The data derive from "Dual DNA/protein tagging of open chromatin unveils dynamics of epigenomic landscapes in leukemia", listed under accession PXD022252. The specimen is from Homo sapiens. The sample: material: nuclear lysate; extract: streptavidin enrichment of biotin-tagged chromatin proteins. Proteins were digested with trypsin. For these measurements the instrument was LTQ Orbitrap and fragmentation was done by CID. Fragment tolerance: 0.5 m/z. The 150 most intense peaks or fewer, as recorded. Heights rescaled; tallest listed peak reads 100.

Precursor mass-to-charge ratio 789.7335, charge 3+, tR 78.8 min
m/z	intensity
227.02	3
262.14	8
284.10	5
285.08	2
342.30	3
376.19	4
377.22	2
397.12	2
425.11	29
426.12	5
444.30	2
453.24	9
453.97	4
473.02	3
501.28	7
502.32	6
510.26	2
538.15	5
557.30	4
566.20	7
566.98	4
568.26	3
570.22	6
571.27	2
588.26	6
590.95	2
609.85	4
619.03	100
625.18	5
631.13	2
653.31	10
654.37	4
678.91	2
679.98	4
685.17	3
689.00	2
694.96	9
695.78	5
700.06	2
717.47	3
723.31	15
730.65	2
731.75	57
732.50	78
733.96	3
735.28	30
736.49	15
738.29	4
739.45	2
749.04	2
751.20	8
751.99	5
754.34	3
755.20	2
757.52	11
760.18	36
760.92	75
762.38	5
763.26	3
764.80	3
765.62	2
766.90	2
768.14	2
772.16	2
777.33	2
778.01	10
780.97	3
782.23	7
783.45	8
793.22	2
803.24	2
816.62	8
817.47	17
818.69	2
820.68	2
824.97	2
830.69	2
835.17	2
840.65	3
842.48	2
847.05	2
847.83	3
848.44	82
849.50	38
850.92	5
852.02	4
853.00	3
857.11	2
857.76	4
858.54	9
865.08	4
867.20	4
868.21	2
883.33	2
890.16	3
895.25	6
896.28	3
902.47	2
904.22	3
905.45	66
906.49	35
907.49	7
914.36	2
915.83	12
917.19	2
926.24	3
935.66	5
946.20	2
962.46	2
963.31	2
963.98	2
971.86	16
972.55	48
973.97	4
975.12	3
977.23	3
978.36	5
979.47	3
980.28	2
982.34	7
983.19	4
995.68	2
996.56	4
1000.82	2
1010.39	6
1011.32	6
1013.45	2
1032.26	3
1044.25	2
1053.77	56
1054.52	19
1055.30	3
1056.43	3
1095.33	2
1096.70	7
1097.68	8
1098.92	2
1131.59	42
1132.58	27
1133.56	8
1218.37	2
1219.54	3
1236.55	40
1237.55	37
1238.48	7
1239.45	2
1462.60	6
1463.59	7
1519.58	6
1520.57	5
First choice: [+229.1629]-TGLSFLGPEPEDLEDLYSR - 0.99
Modified residues: a TMT 6/10/11-plex tag on the N-terminus; Backbone bonds with an ion: 12 of 18; Organism: Homo sapiens; Neutral mass: 2366.179 Da; Specificity: one end was not made by the enzyme; Order not fixed by the main ion series: T1-L3, P8-E9, P10-E11, D12-L13, S18-R19
Annotated peaks:
y2	262.14
y3	425.11
y3 13C	426.12
b7++	453.24
b3	501.28
y4	538.15
b4	588.26
y10++	619.03
y5	653.31
y5 13C	654.37
y12-NH3++ or y12-H2O++	723.31
y12++	731.75
b5	735.28
y13++	760.18
y6	782.23
y14++	816.62
b6	848.44
b6 13C	849.50
b7	905.45
b7 13C	906.49
b15++	915.83
b16++	971.86
y8	1010.39
b17++	1053.77
b9	1131.59
b9 13C	1132.58
y10	1236.55
y10 13C	1237.55
y12	1462.60
y13	1519.58
y13 13C	1520.57